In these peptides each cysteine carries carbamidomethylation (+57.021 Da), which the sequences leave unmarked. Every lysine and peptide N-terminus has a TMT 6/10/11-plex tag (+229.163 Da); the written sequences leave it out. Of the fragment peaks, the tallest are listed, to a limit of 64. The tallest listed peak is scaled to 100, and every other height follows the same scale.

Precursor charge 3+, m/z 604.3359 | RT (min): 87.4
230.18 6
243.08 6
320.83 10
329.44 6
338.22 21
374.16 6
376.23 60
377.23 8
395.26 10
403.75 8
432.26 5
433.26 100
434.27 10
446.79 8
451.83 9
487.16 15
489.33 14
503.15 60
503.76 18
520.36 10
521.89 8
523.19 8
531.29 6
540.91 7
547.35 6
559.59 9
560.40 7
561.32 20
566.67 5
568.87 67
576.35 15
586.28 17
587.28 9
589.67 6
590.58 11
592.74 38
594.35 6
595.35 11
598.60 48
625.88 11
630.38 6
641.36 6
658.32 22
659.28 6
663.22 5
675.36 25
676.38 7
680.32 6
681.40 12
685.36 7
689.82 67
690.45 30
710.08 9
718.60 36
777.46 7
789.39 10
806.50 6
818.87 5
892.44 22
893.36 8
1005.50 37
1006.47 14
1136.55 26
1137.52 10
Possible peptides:
#1 ISEAFDLMNQGK (99%)
Explained intensity: 67%
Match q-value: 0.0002
Protein match: All-trans-retinol dehydrogenase [NAD(+)] ADH4 (ADH4, P08319)
Location: 361-372
Observed mass: 1809.986 Da
Residues the ladder does not order: I1-A4
Fragment annotation: 338.22 -> y4++, 376.23 -> y1, 377.23 -> y1 iso1, 403.75 -> y5++, 433.26 -> y2, 434.27 -> y2 iso1, 446.79 -> b6++, 503.15 -> b7++, 531.29 -> a3, 561.32 -> y3, 568.87 -> b8++, 598.60 -> parent-H2O+++, 625.88 -> b9++, 630.38 -> b4, 658.32 -> y4-NH3, 659.28 -> y4-NH3 iso1, 675.36 -> y4, 676.38 -> y4 iso1, 689.82 -> b10++, 718.60 -> b11++, 777.46 -> b5, 789.39 -> y5-NH3, 806.50 -> y5, 892.44 -> b6, 893.36 -> b6 iso1, 1005.50 -> b7, 1006.47 -> b7 iso1, 1136.55 -> b8, 1137.52 -> b8 iso1

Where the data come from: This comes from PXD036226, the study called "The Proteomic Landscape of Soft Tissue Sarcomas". The biological source of the sample is Homo sapiens. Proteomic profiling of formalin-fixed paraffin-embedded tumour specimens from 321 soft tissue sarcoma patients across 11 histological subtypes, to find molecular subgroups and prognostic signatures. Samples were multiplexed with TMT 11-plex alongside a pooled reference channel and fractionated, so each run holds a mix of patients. The sample: material: formalin-fixed paraffin-embedded tumour tissue; clinical group: soft tissue sarcoma; mixed: 10 sarcoma patient samples plus pooled reference; fraction: high-pH fraction 05. The protease here was trypsin. The instrument in this experiment was Orbitrap Fusion Lumos; ions were fragmented by CID. Low-resolution MS/MS; allow 0.5 m/z on fragment masses.